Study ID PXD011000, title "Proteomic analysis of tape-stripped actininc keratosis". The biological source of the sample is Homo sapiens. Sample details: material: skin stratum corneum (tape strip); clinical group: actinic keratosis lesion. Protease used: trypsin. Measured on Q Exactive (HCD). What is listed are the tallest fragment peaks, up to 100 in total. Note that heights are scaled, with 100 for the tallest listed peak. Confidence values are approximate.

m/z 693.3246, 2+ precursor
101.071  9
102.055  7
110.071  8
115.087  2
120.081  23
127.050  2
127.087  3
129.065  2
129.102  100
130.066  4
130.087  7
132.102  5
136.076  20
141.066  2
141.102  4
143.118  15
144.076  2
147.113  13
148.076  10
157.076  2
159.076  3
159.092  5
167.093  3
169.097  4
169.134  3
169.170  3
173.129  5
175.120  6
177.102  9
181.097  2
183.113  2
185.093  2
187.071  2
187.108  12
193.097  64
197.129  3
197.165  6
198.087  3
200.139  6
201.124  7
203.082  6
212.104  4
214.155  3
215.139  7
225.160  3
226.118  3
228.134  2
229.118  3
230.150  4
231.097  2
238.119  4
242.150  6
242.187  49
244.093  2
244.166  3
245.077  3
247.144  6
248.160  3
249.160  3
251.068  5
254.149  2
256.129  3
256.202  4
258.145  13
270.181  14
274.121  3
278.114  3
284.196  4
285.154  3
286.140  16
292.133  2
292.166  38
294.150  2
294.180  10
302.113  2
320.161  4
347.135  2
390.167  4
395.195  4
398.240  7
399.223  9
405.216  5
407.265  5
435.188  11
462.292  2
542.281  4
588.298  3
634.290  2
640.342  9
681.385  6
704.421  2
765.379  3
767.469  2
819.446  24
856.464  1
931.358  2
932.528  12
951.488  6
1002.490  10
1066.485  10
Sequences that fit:
  (+57.02)-YVDWIQETM(+15.99)K | fair, 65%
Precursor neutral mass: 1384.635 Da
Assignments:
y1: 147.113
y2: 294.150
y3: 395.195
y6: 765.379
y8: 1066.485
b2: 320.161
b3: 435.188
y1-H2O: 129.102
y1-NH3: 130.087
y2-CH4SO: 230.150
y5-CH4SO: 588.298
y5-H2O: 634.290
y8-CH4SO: 1002.490
a1: 193.097
a2: 292.166
imm. Q: 101.071
imm. E: 102.055
imm. Y: 136.076
imm. W: 159.092